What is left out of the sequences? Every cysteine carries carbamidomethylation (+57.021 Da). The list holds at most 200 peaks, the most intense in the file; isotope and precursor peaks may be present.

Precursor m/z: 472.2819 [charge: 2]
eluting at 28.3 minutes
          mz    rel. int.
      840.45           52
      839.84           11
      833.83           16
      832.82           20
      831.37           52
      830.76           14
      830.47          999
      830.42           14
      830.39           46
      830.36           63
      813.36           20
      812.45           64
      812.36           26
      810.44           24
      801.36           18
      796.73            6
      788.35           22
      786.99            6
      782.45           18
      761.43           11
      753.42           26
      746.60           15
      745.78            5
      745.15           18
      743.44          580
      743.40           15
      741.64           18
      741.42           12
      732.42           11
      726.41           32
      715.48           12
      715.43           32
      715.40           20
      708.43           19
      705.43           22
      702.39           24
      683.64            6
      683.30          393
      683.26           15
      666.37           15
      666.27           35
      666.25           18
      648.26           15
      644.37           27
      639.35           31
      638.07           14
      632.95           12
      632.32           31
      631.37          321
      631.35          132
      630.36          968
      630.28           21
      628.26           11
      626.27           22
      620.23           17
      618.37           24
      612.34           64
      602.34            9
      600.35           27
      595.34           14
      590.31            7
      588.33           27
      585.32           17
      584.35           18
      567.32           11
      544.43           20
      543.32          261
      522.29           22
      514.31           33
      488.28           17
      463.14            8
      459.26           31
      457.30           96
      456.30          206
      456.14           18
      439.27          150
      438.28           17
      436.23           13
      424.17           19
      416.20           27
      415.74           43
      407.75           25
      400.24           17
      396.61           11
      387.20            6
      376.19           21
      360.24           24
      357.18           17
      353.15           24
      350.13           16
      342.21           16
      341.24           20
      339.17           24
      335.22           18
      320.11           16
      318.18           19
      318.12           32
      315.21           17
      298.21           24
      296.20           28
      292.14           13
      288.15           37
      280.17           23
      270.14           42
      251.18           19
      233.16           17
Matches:
#1 ISISSPIAR: 99%
Modified residues: none
Chemical formula: C41H74N12O13
Backbone bonds with an ion: 6 of 8
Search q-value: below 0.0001
Protein match: Transcription elongation factor GreA (greA, Q57C09)
Position in protein: 119-127
Species: Brucella abortus
Measured neutral mass: 942.549 Da
Peak annotations: 830.47: y8+, 630.36: y6+, 743.44: y7+, 631.37: y6+ 13C, 543.32: y5+, 456.30: y4+, 439.27: y4-NH3+, 612.34: y6-H2O+, 812.45: y8-H2O+, 415.74: y8++, 726.41: y7-NH3+, 296.20: b3-H2O+, 438.28: y4-H2O+, 488.28: b5+, 585.32: b6+, 342.21: y3-NH3+, 567.32: b6-H2O+
Further peaks fit a co-eluting peptide: IFGSFGCR, 2+, precursor 472.23. Ions: 318.18: b3+, 626.27: y5+, 683.30: y6+, 830.36: y7+

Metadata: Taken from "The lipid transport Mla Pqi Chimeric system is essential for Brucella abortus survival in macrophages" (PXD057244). Sample species: Brucella abortus. Conditions of this sample: material: cell lysate; extract: Strep-tag affinity pull-down of MpcA (MagStrep XT beads). Cleaved with trypsin. Mass spectrometer used: timsTOF Pro.